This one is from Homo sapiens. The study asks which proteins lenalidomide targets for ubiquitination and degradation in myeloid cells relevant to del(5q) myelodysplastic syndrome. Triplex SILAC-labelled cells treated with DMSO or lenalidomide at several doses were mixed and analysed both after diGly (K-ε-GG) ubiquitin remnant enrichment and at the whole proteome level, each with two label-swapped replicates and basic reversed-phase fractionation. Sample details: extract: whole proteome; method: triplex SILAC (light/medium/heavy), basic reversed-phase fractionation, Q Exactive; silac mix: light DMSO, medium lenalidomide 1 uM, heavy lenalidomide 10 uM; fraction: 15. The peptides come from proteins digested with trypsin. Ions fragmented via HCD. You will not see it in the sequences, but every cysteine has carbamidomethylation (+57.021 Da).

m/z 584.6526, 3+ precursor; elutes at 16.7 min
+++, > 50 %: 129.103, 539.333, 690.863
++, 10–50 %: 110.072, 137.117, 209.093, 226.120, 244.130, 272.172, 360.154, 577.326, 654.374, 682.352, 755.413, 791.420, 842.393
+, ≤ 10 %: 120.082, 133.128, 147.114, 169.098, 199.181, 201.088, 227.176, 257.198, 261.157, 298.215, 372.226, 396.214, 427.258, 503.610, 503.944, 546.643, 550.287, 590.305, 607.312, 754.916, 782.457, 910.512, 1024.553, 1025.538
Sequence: DKKPALGNHHDPAVPR (90%)
Modifications: none | Elemental formula: C76H122N26O22 | Calculated mass: 1750.9227 Da | Precursor error: +7.6 ppm | Species: Homo sapiens | Neutral mass: 1750.936 Da | Residues whose order the peaks leave open: D1-K2, P4-H9, H10-D11, P12-V14, P15-R16
Assignments:
110.072 imm H
169.098 int(PA)
226.120 b2-H2O
244.130 b2
257.198 int(KK)
272.172 y2
372.226 b3
396.214 y7²⁺
503.610 y14³⁺
503.944 y14³⁺+i
539.333 y5
590.305 int(PALGNH)
607.312 b11²⁺
682.352 b13-H2O²⁺
690.863 y13²⁺
754.916 y14²⁺
755.413 y14²⁺+i
791.420 y7